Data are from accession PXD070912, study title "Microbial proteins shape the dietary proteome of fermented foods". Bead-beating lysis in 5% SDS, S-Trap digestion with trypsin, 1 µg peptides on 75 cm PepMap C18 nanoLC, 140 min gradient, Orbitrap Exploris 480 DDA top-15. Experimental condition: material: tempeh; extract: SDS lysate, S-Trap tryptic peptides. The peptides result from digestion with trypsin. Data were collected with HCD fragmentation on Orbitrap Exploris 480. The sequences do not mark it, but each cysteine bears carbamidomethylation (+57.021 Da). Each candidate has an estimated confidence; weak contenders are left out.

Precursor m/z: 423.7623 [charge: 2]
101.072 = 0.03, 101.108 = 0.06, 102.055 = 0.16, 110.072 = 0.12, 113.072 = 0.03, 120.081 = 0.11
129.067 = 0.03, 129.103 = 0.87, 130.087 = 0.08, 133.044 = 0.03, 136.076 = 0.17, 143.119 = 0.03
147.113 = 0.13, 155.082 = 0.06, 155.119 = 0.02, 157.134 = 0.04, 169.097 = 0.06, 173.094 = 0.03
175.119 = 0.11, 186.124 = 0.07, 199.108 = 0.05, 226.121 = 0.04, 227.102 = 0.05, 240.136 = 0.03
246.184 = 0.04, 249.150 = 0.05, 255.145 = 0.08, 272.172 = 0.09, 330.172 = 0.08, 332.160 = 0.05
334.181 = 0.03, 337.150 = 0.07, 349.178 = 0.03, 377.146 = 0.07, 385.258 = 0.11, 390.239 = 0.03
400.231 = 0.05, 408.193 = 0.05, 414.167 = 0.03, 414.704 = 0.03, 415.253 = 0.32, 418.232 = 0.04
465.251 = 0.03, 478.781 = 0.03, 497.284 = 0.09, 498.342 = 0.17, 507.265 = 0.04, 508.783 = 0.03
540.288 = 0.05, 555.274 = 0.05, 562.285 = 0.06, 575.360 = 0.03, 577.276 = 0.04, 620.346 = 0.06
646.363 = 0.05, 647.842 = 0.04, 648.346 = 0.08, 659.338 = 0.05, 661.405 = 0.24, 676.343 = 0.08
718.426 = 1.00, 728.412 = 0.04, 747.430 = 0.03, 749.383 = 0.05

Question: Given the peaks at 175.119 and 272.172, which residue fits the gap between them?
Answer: The gap comes to 97.053. The residue that fits is proline (P), residue mass 97.053.

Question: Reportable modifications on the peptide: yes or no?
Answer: No, none.

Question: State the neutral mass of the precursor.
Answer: That works out to 845.510 Da: (m/z − 1.00728) × 2.

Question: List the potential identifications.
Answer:
1. KGYLLPR | 99%

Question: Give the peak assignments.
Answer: 718.426 (y6) | 415.253 (precursor-NH3²⁺) | 661.405 (y5) | 498.342 (y4) | 136.076 (imm Y) | 385.258 (y3) | 175.119 (y1) | 272.172 (y2) | 255.145 (y2-NH3) | 186.124 (b2) | 169.097 (b2-NH3) | 101.108 (a1) | 332.160 (b3-NH3) | 390.239 (int. YLL) | 575.360 (b5)

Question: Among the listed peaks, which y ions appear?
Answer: y1, y2, y3, y4, y5 and y6.

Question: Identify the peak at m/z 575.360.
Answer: The peak at m/z 575.360 is b5: the first 5 residues (KGYLL), charge 1+.

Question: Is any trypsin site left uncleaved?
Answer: missed=1; after K1.